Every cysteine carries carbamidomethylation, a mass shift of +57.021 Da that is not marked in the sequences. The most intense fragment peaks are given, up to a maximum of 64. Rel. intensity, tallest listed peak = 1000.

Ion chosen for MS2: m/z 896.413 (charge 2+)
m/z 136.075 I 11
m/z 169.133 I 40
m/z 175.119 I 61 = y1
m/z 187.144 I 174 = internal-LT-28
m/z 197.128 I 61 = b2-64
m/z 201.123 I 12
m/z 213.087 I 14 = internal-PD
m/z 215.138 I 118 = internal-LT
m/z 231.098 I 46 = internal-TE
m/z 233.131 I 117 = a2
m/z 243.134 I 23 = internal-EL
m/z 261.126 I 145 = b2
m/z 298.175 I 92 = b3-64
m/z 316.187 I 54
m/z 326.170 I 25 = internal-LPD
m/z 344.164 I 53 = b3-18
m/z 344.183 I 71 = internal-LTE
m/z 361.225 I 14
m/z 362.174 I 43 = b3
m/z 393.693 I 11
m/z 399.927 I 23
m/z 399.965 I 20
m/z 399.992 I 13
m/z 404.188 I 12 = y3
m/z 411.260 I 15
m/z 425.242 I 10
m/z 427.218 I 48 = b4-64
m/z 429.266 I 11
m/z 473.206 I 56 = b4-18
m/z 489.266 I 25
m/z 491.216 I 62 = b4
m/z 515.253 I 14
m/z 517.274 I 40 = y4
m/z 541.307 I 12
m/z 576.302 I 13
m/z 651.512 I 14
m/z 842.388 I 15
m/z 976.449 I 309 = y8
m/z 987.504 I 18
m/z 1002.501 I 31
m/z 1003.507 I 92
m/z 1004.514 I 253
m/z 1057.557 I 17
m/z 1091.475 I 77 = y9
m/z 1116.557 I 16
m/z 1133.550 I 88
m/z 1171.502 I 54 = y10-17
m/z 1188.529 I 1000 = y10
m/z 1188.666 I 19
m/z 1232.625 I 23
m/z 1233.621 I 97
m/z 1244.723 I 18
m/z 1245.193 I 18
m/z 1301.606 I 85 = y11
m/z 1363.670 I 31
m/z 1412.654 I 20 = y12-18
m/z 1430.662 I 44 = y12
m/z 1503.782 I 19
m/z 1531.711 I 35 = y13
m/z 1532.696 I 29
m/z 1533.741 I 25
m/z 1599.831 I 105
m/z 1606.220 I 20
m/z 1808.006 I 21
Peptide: M[+15.9949]LTELPDGCLELNDR (prob. 99%)
Formula: C73H122N20O28S2; Calculated monoisotopic mass: 1790.8179 Da; Cleavages seen: 9 of 14; Order not shown by the fragments: M1-L2, G8-E11, N13-D14

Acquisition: Species of origin: Schistosoma mansoni. Conditions of this sample: material: esophageal fragment of adult worm; time: adult, 45 days after mouse infection. Digestion: trypsin. These spectra were measured on Q Exactive HF.